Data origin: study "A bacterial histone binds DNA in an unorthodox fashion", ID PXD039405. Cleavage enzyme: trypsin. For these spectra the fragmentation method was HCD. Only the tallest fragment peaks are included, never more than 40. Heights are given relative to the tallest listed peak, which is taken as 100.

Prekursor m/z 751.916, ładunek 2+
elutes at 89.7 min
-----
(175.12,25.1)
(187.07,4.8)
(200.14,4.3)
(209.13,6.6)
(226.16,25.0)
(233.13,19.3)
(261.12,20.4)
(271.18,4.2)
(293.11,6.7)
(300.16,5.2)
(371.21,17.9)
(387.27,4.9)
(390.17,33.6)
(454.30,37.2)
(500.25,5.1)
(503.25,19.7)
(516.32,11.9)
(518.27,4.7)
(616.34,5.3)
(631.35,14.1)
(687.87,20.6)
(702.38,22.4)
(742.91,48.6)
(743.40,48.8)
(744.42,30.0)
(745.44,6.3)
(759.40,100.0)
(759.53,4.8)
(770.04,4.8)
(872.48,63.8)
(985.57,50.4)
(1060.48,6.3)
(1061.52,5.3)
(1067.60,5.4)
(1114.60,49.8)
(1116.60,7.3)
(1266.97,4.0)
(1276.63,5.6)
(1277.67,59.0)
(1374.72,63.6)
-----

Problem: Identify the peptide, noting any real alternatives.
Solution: KPYELLGGEEVLR
Estimated confidence: secure, 99%
Close rivals: none found

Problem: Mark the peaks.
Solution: 759.40 -> y7, 872.48 -> y8, 1374.72 -> y12, 1277.67 -> y11, 985.57 -> y9, 1114.60 -> y10, 743.40 -> prec-NH3 2+, 742.91 -> prec-H2O 2+, 390.17 -> internal PYE, 744.42 -> b6, 175.12 -> y1, 226.16 -> b2, 702.38 -> y6, 687.87 -> y12 2+, 261.12 -> internal PY, 503.25 -> internal PYEL, 233.13 -> internal PY-CO, 371.21 -> b3-H2O, 631.35 -> b5, 516.32 -> y4, 293.11 -> internal YE, 209.13 -> b2-NH3, 616.34 -> internal PYELL, 500.25 -> b4-H2O, 387.27 -> y3, 187.07 -> internal GE, 518.27 -> b4, 271.18 -> y2-NH3